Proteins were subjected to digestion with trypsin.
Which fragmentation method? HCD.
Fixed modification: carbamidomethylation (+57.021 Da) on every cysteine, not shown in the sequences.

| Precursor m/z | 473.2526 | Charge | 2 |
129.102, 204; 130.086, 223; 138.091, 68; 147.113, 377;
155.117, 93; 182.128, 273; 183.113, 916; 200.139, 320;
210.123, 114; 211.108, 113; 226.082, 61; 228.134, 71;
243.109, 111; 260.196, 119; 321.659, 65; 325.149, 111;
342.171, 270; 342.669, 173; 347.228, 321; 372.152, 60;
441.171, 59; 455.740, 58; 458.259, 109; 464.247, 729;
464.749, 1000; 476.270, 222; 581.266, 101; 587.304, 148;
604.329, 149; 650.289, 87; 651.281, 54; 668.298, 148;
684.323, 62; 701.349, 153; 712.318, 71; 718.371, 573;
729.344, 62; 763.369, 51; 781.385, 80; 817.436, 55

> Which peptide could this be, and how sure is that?
QVNQESLK
Posterior probability: 0.99

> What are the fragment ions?
y1-H2O = 129.102, y1-NH3 = 130.086, y1 = 147.113, a2 = 200.139, b2-H2O = 210.123, b2-NH3 = 211.108, b2 = 228.134, int(NQ) = 243.109, y2 = 260.196, b3-NH3 = 325.149, y3 = 347.228, int(NQE) = 372.152, y4-H2O = 458.259, precursor-H2O++ = 464.247, y4 = 476.270, b5-H2O = 581.266, y5-NH3 = 587.304, y5 = 604.329, b6-H2O = 668.298, y6-NH3 = 701.349, y6 = 718.371, b7-H2O = 781.385, y7 = 817.436

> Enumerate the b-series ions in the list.
b2.

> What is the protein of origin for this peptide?
Interferon epsilon (IFNE, Q86WN2), residues 33 to 40.